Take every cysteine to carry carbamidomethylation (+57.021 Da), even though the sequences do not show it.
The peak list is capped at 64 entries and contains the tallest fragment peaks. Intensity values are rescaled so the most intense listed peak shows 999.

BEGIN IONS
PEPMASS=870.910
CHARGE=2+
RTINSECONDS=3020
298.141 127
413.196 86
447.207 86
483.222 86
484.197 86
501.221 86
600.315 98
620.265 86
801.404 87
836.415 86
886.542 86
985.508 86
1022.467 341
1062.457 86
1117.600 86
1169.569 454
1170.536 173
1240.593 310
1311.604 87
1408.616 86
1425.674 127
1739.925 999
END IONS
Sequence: ESVNAAFEMTLTEGNK, 90%
Modifications: none; Share of listed intensity explained: 49%; Protein's organism: Mus musculus; Neutral mass: 1739.805 Da; Residues whose order the peaks leave open: E1-V3, E8-K16
Interpreted peaks:
b3-18: 298.141
b5-18: 483.222
b5-17: 484.197
b5: 501.221
y9: 1022.467
b10-18: 1062.457
y10: 1169.569
y11: 1240.593
y12: 1311.604
y13-17: 1408.616
y13: 1425.674

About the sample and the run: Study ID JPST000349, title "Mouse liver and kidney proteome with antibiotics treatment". The sample was prepared from Mus musculus. Cleaved with trypsin. The peptides were measured on TripleTOF 5600.